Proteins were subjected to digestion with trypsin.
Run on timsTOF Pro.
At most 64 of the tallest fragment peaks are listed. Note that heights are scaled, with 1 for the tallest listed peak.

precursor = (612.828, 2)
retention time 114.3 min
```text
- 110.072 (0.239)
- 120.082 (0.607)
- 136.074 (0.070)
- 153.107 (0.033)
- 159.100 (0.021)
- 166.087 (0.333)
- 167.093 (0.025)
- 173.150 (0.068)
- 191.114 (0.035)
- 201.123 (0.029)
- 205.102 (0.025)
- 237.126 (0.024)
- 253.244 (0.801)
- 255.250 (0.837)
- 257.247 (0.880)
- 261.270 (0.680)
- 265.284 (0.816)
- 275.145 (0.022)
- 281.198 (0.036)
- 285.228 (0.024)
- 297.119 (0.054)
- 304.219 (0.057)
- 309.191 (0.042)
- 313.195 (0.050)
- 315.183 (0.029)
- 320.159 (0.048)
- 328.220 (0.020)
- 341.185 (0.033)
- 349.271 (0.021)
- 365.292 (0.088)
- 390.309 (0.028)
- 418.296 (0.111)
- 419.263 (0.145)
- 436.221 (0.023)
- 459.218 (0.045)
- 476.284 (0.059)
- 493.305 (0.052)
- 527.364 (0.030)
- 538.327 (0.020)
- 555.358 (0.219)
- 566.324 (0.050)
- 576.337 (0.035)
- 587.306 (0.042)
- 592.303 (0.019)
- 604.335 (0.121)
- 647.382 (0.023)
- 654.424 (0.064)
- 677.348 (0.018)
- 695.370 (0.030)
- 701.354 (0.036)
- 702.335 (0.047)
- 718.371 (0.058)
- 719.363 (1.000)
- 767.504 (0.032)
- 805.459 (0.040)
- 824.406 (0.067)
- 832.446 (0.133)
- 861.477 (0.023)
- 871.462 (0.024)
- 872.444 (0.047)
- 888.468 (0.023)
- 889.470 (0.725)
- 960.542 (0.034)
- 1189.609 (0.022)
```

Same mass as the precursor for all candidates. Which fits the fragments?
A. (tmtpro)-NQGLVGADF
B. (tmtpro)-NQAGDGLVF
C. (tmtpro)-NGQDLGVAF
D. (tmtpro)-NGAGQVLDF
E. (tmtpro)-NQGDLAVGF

(tmtpro)-NGQDLGVAF (C).

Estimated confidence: 99%
Marked peaks: y1 = 166.087; y2 = 237.126; b1 = 419.263; b2 = 476.284; b3 = 604.335; b4 = 719.363; b5 = 832.446; b6 = 889.470; b3-NH3 = 587.306; b4-H2O = 701.354; b4-NH3 = 702.335; b6-H2O = 871.462; b6-NH3 = 872.444; a3 = 576.337; a6 = 861.477; immonium F = 120.082